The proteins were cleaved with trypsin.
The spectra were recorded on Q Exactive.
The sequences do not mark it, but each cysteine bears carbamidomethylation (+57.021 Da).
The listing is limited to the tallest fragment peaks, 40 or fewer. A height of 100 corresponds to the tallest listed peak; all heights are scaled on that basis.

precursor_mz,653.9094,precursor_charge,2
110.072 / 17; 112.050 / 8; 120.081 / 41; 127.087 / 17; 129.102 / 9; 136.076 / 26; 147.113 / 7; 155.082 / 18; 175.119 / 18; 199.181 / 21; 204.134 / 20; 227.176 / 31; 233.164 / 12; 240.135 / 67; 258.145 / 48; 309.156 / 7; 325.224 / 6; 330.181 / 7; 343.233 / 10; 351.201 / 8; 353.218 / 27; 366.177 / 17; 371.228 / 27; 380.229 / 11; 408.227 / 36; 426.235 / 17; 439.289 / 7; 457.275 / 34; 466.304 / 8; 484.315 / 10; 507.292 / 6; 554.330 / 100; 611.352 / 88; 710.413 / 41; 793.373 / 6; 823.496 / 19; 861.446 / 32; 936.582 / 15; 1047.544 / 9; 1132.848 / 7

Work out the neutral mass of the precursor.
From (m/z − 1.00728) × 2 we get 1305.804 Da.

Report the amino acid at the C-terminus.
Lysine [K].

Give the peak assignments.
internal-GP-28 = 127.087, y1-18 = 129.102, y1 = 147.113, internal-GP = 155.082, internal-II-28 = 199.181, y2 = 204.134, internal-II = 227.176, b3-18 = 240.135, b3 = 258.145, internal-GPPG = 309.156, a4 = 343.233, internal-VGPP = 351.201, b4-18 = 353.218, b4 = 371.228, internal-PPGVG = 408.227, y5 = 457.275, b5-18 = 466.304, b5 = 484.315, y6 = 554.330, y7 = 611.352, y8 = 710.413, y9 = 823.496, y10 = 936.582

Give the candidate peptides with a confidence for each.
GSIILLVGPPGVGK 85% or GSILLLVGPPGVGK 10%
Leucine and isoleucine cannot be told apart here.

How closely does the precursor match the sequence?
The m/z should be 653.9083 in theory, so the error is +1.7 ppm.

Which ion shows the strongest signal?
You are looking at y6 at m/z 554.330, which corresponds to the last 6 residues (PPGVGK), charge 1+.

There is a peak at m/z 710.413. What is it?
The identity of the m/z 710.413 peak is y8: the last 8 residues (VGPPGVGK), charge 1+.

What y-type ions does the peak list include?
y1, y2, y5, y6, y7, y8, y9 and y10.